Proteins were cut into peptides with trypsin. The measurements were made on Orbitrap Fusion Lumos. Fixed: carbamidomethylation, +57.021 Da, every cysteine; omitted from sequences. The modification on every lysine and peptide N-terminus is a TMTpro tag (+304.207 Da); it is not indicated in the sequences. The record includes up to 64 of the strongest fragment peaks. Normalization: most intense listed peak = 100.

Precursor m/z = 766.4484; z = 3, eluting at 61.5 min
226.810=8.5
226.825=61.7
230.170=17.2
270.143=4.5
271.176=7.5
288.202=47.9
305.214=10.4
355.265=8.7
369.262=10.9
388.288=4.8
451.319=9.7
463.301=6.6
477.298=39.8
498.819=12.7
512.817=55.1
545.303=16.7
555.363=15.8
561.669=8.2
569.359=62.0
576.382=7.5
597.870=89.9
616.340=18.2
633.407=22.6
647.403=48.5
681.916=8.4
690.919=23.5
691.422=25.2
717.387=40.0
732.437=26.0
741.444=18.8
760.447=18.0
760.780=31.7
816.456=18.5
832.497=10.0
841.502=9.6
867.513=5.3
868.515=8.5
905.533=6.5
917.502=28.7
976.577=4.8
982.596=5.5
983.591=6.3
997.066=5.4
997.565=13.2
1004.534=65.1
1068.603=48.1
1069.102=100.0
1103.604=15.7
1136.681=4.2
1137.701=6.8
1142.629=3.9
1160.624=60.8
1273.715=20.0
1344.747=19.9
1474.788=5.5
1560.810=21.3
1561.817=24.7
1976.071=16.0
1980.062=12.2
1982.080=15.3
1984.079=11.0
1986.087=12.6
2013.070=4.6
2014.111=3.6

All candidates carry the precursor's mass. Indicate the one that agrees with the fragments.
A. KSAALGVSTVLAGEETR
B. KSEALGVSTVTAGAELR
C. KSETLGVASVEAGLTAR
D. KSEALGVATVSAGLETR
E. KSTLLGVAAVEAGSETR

B, i.e. KSEALGVSTVTAGAELR. Match counts for b and y ions: 2 for A, 23 for B, 7 for C, 13 for D and 4 for E.

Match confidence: very high
Fragment matches:
| m/z | ion |
|---|---|
| 271.18 | y2-NH3 |
| 288.20 | y2 |
| 305.21 | cleaved tag |
| 369.26 | b1^2+ |
| 477.30 | b3^2+ |
| 512.82 | b4^2+ |
| 545.30 | y5 |
| 569.36 | b5^2+ |
| 597.87 | b6^2+ |
| 616.34 | y6 |
| 647.40 | b7^2+ |
| 681.92 | b8-H2O^2+ |
| 690.92 | b8^2+ |
| 691.42 | b8^2+ isotope |
| 717.39 | y7 |
| 732.44 | b9-H2O^2+ |
| 741.44 | b9^2+ |
| 760.45 | parent-H2O^3+ |
| 760.78 | parent-H2O^3+ isotope |
| 816.46 | y8 |
| 832.50 | b11-H2O^2+ |
| 841.50 | b11^2+ |
| 905.53 | b13^2+ |
| 917.50 | y9 |
| 1004.53 | y10 |
| 1103.60 | y11 |
| 1137.70 | b5 |
| 1160.62 | y12 |
| 1273.72 | y13 |
| 1344.75 | y14 |
| 1560.81 | y16 |
| 1561.82 | y16 isotope |